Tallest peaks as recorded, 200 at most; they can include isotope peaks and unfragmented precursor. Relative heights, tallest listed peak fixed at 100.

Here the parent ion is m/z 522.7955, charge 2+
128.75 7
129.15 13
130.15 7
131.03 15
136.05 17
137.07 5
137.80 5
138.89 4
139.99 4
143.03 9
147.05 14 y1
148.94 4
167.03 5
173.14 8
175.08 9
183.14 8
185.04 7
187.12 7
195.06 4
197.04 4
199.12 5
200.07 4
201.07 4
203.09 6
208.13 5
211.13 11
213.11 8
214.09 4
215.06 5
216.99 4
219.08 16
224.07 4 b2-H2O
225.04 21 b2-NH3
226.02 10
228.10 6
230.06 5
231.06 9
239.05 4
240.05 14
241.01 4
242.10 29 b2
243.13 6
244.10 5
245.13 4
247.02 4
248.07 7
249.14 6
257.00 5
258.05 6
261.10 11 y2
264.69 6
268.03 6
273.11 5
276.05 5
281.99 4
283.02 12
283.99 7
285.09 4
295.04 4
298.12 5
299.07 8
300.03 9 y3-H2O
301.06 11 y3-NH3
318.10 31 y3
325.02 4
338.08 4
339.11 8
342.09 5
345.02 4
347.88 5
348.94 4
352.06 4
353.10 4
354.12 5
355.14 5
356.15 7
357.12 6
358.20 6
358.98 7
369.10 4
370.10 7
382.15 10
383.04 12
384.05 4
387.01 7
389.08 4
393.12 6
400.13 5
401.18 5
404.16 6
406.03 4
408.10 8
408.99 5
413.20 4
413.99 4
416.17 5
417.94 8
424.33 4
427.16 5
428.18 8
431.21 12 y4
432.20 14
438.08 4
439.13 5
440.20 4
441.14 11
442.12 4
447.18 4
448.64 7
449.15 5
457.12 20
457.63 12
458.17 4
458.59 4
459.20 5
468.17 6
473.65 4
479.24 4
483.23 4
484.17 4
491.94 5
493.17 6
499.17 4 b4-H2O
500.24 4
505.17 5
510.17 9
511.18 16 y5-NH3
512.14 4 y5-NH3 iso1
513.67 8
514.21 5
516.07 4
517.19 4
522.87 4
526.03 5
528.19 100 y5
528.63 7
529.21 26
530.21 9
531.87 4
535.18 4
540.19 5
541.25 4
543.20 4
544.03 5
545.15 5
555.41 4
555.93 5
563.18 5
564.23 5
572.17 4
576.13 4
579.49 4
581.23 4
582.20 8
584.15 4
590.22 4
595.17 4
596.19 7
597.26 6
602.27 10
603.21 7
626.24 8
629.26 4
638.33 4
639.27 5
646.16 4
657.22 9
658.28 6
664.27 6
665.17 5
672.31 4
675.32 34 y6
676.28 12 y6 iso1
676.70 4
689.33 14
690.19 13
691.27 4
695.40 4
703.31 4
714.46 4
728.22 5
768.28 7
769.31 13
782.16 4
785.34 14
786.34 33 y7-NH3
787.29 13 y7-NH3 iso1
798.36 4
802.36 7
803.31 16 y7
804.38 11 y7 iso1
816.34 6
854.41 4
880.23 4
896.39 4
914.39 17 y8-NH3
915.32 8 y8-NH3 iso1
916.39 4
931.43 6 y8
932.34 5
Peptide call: IQQFPLGNK
Estimated probability: 99%
Modifications: none; Formula: C48H77N13O13; Calculated mass: 1043.5764 Da; Explained intensity: 27%; Backbone bonds with an ion: 8 of 8; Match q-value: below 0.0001; Protein match: TPR repeat (Tery_2481, Q111Y5); Observed mass: 1043.576 Da; Stretches of unproven order: none

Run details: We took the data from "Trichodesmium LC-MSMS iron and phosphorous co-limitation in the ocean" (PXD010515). organism=Trichodesmium erythraeum IMS101. Sample details: strain: IMS101. Protease used: trypsin. Spectra were acquired on Orbitrap Fusion. Fragment m/z values are accurate only to about 0.5.